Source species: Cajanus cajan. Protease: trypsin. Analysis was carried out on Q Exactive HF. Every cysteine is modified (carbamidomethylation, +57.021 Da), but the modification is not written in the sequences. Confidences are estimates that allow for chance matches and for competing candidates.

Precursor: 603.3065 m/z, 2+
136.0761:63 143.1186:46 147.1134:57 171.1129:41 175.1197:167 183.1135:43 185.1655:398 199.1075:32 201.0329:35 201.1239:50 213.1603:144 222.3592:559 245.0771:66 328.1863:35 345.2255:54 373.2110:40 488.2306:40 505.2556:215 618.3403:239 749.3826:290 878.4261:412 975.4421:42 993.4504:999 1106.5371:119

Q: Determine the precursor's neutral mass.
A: (m/z − 1.00728) × 2 = 1204.598 Da.

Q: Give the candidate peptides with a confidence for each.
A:
  VLDEMICGIR (confidence 99%)

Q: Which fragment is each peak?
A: y1 at 175.1197; y3 at 345.2255; y4 at 505.2556; y5 at 618.3403; y6 at 749.3826; y7 at 878.4261; y8 at 993.4504; y9 at 1106.5371; b2 at 213.1603; b3 at 328.1863; y4-NH3 at 488.2306; y8-H2O at 975.4421; a2 at 185.1655; int(GI-CO) at 143.1186; int(GI) at 171.1129; int(DE) at 245.0771